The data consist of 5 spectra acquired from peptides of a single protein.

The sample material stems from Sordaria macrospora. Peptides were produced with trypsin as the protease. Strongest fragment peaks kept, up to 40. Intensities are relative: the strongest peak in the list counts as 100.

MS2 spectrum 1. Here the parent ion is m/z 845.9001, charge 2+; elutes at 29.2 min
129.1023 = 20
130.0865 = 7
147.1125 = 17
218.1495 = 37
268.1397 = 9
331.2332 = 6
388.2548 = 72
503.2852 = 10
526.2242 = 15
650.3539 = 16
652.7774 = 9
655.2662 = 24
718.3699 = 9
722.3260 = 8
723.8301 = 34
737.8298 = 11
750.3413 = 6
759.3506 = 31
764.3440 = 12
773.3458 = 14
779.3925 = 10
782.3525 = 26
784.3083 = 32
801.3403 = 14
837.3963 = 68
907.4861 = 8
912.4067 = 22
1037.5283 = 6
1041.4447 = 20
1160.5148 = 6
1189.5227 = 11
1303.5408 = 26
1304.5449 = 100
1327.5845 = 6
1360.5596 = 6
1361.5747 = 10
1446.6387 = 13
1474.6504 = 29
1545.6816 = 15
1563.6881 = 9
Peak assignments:
y1: 147.1125
y2: 218.1495
y3: 331.2332
y4: 388.2548
y5: 503.2852
y6: 650.3539
y7: 779.3925
y8: 907.4861
b2: 268.1397
b4: 526.2242
b5: 655.2662
b6: 784.3083
b7: 912.4067
b8: 1041.4447
b10: 1303.5408
b11: 1360.5596
y1-H2O: 129.1023
y1-NH3: 130.0865
Rank 1: [-17.0265]-QREEEEKEFDGLAK
Confidence: almost certain, 99%
Could also be: none in contention

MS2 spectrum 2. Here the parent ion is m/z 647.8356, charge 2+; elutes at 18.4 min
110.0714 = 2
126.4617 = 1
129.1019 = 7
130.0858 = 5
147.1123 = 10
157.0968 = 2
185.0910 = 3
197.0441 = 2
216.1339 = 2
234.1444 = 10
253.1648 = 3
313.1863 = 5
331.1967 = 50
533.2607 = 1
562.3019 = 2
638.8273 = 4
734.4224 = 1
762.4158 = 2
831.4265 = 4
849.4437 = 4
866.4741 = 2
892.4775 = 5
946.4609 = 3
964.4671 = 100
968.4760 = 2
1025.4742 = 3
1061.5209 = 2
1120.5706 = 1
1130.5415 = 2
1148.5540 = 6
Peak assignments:
y1: 147.1123
y2: 234.1444
y3: 331.1967
y9: 1025.4742
b4: 562.3019
b6: 762.4158
b7: 849.4437
b8: 964.4671
b9: 1061.5209
b10: 1148.5540
y1-H2O: 129.1019
y1-NH3: 130.0858
y2-H2O: 216.1339
y3-H2O: 313.1863
b2-NH3: 253.1648
b7-H2O: 831.4265
b8-H2O: 946.4609
b10-H2O: 1130.5415
a6: 734.4224
prec-H2O(2+): 638.8273
internal-PS-CO: 157.0968
internal-PS: 185.0910
Rank 1: IRYESLSDPSK
Confidence: almost certain, 99%
Could also be: none in contention

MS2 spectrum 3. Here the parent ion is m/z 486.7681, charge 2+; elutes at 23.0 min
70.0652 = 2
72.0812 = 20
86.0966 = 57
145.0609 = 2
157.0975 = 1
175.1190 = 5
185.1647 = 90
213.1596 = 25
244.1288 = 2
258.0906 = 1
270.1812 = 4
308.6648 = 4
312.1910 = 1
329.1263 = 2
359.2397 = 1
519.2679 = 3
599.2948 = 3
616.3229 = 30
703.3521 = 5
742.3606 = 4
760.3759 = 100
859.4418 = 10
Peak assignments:
y1: 175.1190
y3: 359.2397
y4: 519.2679
y5: 616.3229
y5(2+): 308.6648
y6: 703.3521
y7: 760.3759
y8: 859.4418
b2: 213.1596
b3: 270.1812
y5-NH3: 599.2948
y7-H2O: 742.3606
a2: 185.1647
internal-GS: 145.0609
internal-VG: 157.0975
internal-VGS: 244.1288
internal-PC[+57.0215]: 258.0906
internal-PC[+57.0215]A: 329.1263
imm P: 70.0652
imm V: 72.0812
imm L/I: 86.0966
Rank 1: LVGSPC[+57.0215]AIR
Confidence: almost certain, 99%
Could also be: none in contention

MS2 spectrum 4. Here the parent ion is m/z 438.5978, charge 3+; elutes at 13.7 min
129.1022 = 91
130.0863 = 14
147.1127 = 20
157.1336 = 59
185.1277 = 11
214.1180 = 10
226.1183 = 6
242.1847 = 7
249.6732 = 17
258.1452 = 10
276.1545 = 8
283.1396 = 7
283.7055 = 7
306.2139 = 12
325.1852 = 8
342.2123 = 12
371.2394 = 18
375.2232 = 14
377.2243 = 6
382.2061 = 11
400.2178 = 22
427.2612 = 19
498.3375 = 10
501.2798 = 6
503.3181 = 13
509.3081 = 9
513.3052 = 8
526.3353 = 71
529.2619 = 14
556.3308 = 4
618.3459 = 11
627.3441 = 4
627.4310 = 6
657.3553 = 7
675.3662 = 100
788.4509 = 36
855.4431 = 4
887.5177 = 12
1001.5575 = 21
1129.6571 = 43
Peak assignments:
y1: 147.1127
y2: 276.1545
y3: 375.2232
y4: 503.3181
y5: 618.3459
y6: 675.3662
y7: 788.4509
y8: 887.5177
y9: 1001.5575
y9(2+): 501.2798
y10: 1129.6571
y10(3+): 377.2243
b2: 185.1277
b4: 427.2612
b5: 526.3353
y1-H2O: 129.1022
y1-NH3: 130.0863
y2-H2O: 258.1452
y6-H2O: 657.3553
y10-H2O(2+): 556.3308
b5-NH3: 509.3081
a2: 157.1336
a5: 498.3375
internal-NV: 214.1180
internal-LK: 242.1847
internal-KNV: 342.2123
internal-GDKV: 400.2178
Rank 1: ALKNVLGDKVEK
Confidence: almost certain, 99%
Could also be: none in contention

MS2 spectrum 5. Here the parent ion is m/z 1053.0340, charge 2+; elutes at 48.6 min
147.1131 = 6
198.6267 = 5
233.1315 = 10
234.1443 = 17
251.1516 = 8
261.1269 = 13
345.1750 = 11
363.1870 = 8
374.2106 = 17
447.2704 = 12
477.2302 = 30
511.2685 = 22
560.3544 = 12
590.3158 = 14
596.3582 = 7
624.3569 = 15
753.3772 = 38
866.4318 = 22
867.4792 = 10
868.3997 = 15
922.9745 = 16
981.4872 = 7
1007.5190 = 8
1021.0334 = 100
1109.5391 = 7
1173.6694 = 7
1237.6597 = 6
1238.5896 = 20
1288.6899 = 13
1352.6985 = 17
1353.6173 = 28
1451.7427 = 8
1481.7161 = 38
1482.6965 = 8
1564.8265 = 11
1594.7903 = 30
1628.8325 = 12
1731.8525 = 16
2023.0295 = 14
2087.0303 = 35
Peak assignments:
y1: 147.1131
y2: 234.1443
y3: 363.1870
y4: 477.2302
y5: 590.3158
y6: 753.3772
y7: 868.3997
y8: 981.4872
y9: 1109.5391
y10: 1238.5896
y11: 1353.6173
y12: 1481.7161
y13: 1594.7903
y14: 1731.8525
y14(2+): 866.4318
y15(2+): 922.9745
b2: 261.1269
b3: 374.2106
b4: 511.2685
b5: 624.3569
b7: 867.4792
b10: 1237.6597
b11: 1352.6985
b13: 1628.8325
y3-H2O: 345.1750
b4-CH4SO: 447.2704
b5-CH4SO: 560.3544
b10-CH4SO: 1173.6694
b11-CH4SO: 1288.6899
b12-CH4SO: 1451.7427
b13-CH4SO: 1564.8265
a2: 233.1315
a5: 596.3582
prec-CH4SO(2+): 1021.0334
internal-LH: 251.1516
Rank 1: M[+15.9949]ILHLKDEQLDYLNESK
Confidence: almost certain, 99%
Could also be: none in contention

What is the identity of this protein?
Histidine kinase/HSP90-like ATPase domain-containing protein (SMACR_04445, A0A8S8ZWW4).

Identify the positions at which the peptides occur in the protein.
IRYESLSDPSK (46-56), MILHLKDEQLDYLNESK (174-190), QREEEEKEFDGLAK (538-551), ALKNVLGDKVEK (552-563), LVGSPCAIR (570-578).

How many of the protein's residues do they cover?
Residues covered: 63; residues in the protein: 708; coverage: 9%.